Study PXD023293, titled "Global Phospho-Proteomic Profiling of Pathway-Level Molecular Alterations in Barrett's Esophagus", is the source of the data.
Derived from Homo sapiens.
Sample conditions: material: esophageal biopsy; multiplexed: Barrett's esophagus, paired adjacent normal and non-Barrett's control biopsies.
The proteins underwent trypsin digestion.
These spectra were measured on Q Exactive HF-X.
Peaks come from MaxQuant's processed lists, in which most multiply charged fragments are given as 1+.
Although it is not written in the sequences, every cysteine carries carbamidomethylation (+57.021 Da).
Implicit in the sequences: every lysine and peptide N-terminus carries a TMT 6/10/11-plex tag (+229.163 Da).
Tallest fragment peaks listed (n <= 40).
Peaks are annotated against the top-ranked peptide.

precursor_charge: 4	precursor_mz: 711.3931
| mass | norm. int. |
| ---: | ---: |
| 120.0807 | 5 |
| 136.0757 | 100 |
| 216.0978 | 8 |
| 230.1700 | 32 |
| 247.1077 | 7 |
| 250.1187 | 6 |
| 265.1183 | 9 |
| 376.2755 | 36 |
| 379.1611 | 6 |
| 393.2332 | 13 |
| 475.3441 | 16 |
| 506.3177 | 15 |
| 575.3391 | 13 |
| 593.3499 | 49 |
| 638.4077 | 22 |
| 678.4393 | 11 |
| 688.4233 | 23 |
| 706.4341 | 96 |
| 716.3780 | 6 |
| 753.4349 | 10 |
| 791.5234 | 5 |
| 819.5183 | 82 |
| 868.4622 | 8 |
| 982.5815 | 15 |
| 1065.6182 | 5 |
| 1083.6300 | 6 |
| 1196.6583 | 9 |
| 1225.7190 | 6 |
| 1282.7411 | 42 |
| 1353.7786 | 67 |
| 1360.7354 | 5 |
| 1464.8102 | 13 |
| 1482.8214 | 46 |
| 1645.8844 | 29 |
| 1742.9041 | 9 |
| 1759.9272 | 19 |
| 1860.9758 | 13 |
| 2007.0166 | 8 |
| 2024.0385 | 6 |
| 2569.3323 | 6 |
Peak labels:
  136.08 Y immonium
  216.10 TN internal
  230.17 whole tag
  247.11 YT-H2O internal
  265.12 YT internal
  376.28 y_1
  379.16 YTN internal
  393.23 b_1
  475.34 y_2
  506.32 b_2
  575.34 b_3-H2O
  593.35 b_3
  638.41 y_3
  678.44 a_4
  688.42 b_4-H2O
  706.43 b_4
  753.43 y_4
  791.52 a_5
  819.52 b_5
  868.46 y_5
  982.58 b_6
  1065.62 b_7-H2O
  1083.63 b_7
  1225.72 y_6
  1282.74 y_7
  1353.78 y_8
  1360.74 b_9
  1464.81 y_9-H2O
  1482.82 y_9
  1645.88 y_10
  1742.90 y_11-NH3
  1759.93 y_11
  1860.98 y_12
  2007.02 y_13-NH3
  2024.04 y_13
Proposed peptide: YISLIYTNYEAGKDDYVK
Estimated probability: 99%
Precursor error: +0.8 ppm | Intensity explained: 96% | Bond coverage: 17 of 17 | Neutral mass: 2841.543 Da